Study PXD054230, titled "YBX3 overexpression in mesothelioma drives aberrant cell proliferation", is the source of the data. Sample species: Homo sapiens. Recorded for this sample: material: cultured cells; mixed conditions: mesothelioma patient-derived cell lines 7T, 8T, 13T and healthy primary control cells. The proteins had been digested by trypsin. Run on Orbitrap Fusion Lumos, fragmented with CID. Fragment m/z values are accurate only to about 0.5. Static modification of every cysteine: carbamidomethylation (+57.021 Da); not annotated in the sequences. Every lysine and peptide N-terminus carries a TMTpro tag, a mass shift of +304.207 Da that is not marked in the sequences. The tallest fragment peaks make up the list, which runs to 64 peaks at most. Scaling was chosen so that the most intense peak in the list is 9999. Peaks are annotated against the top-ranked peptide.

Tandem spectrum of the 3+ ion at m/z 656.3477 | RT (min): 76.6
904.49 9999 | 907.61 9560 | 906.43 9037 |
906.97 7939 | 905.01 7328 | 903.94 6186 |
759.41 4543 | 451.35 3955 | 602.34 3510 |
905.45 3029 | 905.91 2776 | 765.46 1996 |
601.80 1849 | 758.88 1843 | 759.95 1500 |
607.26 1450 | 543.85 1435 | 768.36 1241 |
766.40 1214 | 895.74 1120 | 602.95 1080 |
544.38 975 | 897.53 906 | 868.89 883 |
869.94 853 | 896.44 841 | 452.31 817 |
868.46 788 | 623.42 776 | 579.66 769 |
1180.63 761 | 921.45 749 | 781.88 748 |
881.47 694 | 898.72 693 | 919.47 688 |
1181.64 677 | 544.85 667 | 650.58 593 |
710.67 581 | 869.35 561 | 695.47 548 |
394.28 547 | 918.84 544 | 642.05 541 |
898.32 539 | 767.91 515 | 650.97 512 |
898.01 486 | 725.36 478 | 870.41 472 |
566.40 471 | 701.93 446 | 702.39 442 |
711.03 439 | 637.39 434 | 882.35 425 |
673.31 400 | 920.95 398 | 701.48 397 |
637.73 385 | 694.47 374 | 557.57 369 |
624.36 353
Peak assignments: nothing assigned
Sequence: unidentified
Precursor neutral mass: 1966.021 Da